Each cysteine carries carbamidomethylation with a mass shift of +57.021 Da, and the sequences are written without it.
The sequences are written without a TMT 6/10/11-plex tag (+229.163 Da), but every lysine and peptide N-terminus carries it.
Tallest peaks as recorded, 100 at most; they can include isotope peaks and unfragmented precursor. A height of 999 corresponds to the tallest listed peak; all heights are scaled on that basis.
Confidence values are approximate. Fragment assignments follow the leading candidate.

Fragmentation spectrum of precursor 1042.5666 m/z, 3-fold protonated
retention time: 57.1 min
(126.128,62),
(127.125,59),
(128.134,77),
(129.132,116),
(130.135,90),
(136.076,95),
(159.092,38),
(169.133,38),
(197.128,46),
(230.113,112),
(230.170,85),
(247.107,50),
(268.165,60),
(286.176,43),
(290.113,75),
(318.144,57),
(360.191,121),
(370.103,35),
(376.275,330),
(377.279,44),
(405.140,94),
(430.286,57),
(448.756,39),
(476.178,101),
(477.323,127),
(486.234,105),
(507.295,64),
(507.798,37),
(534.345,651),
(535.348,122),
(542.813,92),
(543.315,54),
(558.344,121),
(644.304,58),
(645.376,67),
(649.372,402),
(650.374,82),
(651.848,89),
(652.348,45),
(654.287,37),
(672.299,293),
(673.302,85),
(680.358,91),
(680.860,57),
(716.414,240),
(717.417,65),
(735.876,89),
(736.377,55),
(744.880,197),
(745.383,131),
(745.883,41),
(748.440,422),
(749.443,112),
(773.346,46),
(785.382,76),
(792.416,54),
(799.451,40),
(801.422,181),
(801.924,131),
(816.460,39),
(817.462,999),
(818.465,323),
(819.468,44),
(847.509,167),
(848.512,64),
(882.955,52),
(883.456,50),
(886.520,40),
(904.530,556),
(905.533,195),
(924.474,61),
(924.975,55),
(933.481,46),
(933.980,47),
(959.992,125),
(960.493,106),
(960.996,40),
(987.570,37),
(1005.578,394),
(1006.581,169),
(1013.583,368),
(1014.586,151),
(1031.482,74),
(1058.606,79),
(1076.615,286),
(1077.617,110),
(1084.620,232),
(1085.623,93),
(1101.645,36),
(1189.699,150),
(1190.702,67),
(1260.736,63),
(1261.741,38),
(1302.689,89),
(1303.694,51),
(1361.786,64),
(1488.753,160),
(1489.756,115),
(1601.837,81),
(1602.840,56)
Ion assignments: 376.275 is y1, 477.323 is y2, 534.345 is y3, 649.372 is y4, 748.440 is y5, 847.509 is y6, 904.530 is y7, 1005.578 is y8, 1076.615 is y9, 1189.699 is y10, 1260.736 is y11, 1361.786 is y12, 430.286 is b2, 558.344 is b4, 645.376 is b5, 716.414 is b6, 817.462 is b7, 1013.583 is b9, 1084.620 is b10, 1302.689 is b11, 1488.753 is b13, 1601.837 is b14, 886.520 is y7-H2O, 987.570 is y8-H2O, 1058.606 is y9-H2O, 799.451 is b7-H2O, 169.133 is internal-PV-CO, 197.128 is internal-PV, 230.113 is internal-ASA, 268.165 is internal-PVA, 286.176 is internal-TAL, 290.113 is internal-AW[Dioxidation], 405.140 is internal-W[Dioxidation]GE, 476.178 is internal-AW[Dioxidation]GE, 486.234 is internal-PVAW[Dioxidation], 672.299 is internal-PVAW[Dioxidation]GE, 136.076 is imm(Y), 159.092 is imm(W), 230.170 is cleaved tag, 126.128 is reporter, 127.125 is reporter, 128.134 is reporter, 129.132 is reporter, 130.135 is reporter, 377.279 is y1 13C, 535.348 is y3 13C, 650.374 is y4 13C, 673.302 is internal-PVAW[Dioxidation]GE 13C, 717.417 is b6 13C, 749.443 is y5 13C, 818.465 is b7 13C, 819.468 is b7 13C2, 848.512 is y6 13C, 905.533 is y7 13C, 1006.581 is y8 13C, 1014.586 is b9 13C, 1077.617 is y9 13C, 1085.623 is b10 13C, 1190.702 is y10 13C, 1261.741 is y11 13C, 1303.694 is b11 13C, 1489.756 is b13 13C, 1602.840 is b14 13C
Candidate: SLGASATPVAW[Dioxidation]GELYTALATGVVDGTK
Certainty: 90%
Modified residues: dioxidation on W11
Share of listed intensity explained: 79%
Cleavages seen: 22 of 26
Observed mass: 3124.678 Da

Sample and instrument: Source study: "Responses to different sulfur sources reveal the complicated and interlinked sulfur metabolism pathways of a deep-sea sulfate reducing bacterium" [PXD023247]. The specimen is from Oceanidesulfovibrio marinus. Digestion of the proteins employed trypsin. For these measurements the instrument was Q Exactive Plus and fragmentation was done by HCD.